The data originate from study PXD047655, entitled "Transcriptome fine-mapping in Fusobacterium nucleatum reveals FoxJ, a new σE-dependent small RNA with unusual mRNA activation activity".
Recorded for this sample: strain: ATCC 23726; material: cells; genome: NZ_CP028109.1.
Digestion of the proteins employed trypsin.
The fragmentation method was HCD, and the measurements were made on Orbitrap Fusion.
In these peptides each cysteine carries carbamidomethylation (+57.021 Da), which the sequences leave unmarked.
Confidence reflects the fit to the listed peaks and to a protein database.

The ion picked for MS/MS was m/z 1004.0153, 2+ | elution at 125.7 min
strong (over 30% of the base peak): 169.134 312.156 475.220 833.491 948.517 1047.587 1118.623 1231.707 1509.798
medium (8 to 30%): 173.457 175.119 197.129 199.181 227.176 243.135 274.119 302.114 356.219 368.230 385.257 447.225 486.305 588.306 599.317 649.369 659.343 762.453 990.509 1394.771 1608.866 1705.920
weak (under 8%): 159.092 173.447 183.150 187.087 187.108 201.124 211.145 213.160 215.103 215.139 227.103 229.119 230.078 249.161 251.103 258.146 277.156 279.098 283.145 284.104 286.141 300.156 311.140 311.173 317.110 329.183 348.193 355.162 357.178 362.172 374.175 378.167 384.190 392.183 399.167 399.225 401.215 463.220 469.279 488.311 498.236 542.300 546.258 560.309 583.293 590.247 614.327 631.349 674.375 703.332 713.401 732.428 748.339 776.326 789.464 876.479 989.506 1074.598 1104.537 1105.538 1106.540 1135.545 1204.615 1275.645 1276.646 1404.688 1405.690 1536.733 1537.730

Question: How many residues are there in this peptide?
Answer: It contains 17 residues.

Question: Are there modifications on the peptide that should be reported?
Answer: No.

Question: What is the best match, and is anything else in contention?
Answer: DWPVDYIAVDAIYTPIR
Chance of being right: 99%

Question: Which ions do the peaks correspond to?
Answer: 159.092 immonium W | 169.134 int PV-CO | 175.119 y1+ | 183.150 int PI-CO | 187.108 int VD-CO | 197.129 int PV | 211.145 int PI | 215.103 int VD | 249.161 int YI-CO | 251.103 int DY-CO | 274.119 a2+ | 277.156 int YI | 279.098 int DY | 284.104 b2-H2O+ | 286.141 int AVD | 300.156 int DAI | 302.114 b2+ | 312.156 int PVD | 348.193 int YIA | 357.178 int AVDA | 362.172 int YTP | 368.230 y3-NH3+ | 378.167 int VDY | 385.257 y3+ | 392.183 int DYI | 399.167 b3+ | 399.225 int IAVD | 463.220 int DYIA | 469.279 y4-NH3+ | 475.220 int PVDY | 486.305 y4+ | 498.236 b4+ | 588.306 int PVDYI | 649.369 y5+ | 659.343 int PVDYIA | 762.453 y6+ | 776.326 b6+ | 833.491 y7+ | 948.517 y8+ | 1047.587 y9+ | 1118.623 y10+ | 1231.707 y11+ | 1394.771 y12+ | 1509.798 y13+ | 1608.866 y14+ | 1705.920 y15+

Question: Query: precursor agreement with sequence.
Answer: The theoretical m/z is 1004.0147, which gives an error of +0.6 ppm.

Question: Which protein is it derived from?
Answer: DNA-directed RNA polymerase subunit alpha (rpoA, Q8RE44), residues 160 to 176.

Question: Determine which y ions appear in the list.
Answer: y1, y3, y4, y5, y6, y7, y8, y9, y10, y11, y12, y13, y14 and y15.

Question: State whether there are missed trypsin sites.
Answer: Zero missed sites.